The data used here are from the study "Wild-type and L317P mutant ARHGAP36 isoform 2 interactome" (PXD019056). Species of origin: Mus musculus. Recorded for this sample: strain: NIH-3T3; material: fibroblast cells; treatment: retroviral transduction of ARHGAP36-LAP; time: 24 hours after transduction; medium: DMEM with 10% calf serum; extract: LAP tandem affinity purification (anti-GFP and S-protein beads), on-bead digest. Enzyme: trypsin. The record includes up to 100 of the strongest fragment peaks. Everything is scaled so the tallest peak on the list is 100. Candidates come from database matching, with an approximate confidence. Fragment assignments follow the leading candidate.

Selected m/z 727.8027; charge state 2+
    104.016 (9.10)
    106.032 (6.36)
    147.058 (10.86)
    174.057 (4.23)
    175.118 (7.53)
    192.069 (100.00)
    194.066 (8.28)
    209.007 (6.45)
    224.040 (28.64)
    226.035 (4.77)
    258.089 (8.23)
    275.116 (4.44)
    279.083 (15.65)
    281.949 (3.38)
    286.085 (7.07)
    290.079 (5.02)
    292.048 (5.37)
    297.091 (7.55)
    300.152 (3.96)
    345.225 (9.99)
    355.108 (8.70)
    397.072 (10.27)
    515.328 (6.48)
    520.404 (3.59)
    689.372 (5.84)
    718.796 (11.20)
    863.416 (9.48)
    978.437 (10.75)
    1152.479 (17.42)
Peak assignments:
y1 +R: 175.12
y3 +GL: 345.23
y5 +GL: 515.33
y6 +C(pam): 689.37
y7 +C(pam): 863.42
y8 +D: 978.44
y9 +C(pam): 1152.48
b2-NH3: 286.09
a2: 275.12
p-H2O²⁺: 718.80
Candidates:
1) QC(pam)C(pam)DC(pam)C(pam)GLGLR	99%
Modifications: propionamide on C2, propionamide on C3, propionamide on C5 and propionamide on C6
Molecular formula: C55H95N19O19S4
Monoisotopic mass: 1453.5934 Da
Precursor error: -1.8 ppm
Share of listed intensity explained: 26%
Cleavages seen: 7 of 10
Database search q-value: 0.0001
Protein: Fibulin-2 (Fbln2, P37889)
Protein positions: 507-517
Stretches of unproven order: Q1-C2, G7-L8, G9-L10